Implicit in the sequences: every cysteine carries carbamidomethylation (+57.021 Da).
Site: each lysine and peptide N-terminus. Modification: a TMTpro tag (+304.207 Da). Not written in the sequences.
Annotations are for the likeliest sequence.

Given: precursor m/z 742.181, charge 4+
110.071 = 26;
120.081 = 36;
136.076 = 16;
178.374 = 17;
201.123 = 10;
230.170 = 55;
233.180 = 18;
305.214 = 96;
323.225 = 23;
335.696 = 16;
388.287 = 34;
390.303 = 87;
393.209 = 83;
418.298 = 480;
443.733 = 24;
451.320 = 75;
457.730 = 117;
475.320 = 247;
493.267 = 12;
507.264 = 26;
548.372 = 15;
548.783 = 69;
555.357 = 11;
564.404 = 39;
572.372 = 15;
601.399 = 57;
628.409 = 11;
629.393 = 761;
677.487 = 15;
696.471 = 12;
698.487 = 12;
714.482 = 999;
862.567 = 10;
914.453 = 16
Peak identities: y1 451.320; y2 564.404; y3 677.487; y5 862.567; b1 418.298; b2 555.357; b3(2+) 335.696; b4(2+) 393.209; b5 914.453; b5(2+) 457.730; b6(2+) 507.264; b7-18(2+) 548.783; a1 390.303; immonium H 110.071; intact tag 305.214
Proposed sequence: LHDDEVTVTEDKINALIK (0.99)
Modifications: only the fixed ones | Molecular formula: C113[13C]21H224N26[15N]6O41 | Matched intensity: 33% | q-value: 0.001 | Protein: Large ribosomal subunit protein P1 (Rplp1, P47955) | Taxon: Mus musculus | Cleavage: one end was not made by the enzyme

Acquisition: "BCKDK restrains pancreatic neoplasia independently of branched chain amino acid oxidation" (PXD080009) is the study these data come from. Source organism: Mus musculus. Sample conditions: material: pancreas tissue; extract: phosphopeptide enrichment (Fe-NTA). Proteolysis was carried out with trypsin. Acquisition details: instrument Orbitrap Fusion Lumos, fragmentation HCD.